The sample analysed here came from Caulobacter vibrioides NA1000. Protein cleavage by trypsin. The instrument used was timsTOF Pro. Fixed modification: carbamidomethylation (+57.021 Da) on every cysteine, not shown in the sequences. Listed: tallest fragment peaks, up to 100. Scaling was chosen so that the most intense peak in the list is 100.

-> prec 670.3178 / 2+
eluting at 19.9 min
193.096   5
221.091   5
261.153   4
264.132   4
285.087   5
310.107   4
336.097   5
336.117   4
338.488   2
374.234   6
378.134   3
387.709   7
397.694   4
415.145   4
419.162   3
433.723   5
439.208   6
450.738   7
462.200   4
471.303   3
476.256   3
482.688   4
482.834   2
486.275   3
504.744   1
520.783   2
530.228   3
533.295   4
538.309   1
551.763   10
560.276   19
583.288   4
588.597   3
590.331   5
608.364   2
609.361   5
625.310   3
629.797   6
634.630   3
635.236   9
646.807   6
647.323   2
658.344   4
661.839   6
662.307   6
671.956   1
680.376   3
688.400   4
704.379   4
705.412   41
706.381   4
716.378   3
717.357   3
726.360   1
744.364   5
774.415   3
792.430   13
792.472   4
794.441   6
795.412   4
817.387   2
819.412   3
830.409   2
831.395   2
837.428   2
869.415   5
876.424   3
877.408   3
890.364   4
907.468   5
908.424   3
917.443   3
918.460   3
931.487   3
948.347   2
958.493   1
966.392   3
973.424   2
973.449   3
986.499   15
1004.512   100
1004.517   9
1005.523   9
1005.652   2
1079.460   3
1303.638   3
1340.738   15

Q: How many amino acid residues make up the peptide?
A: The peptide is 12 residues long.

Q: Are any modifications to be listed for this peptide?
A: Negative.

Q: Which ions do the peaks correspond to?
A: y2 +NK at 261.153, y3 +L at 374.234, y6 +PPH at 705.412, y7 +S at 792.430, y8 +D at 907.468, y9 +P at 1004.517, y10(2+) +D at 560.276, b2 +GY at 221.091, b3 +D at 336.117, b6 +PDS at 635.236, b9 +PPH at 966.392, b10 +L at 1079.460, y7-H2O at 774.415, y7-H2O(2+) at 387.709, y9-H2O at 986.499, y10-NH3(2+) at 551.763, a2 at 193.096, DPDS internal at 415.145, y9 13C at 1005.523

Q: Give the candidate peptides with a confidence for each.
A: GYDPDSPPHLNK
Probability: 0.99
Close rivals: -

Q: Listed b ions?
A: b2, b3, b6, b9 and b10.

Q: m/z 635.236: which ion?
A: Ion: b6. m/z: 635.236. Corresponds to the first 6 residues (GYDPDS), charge 1+.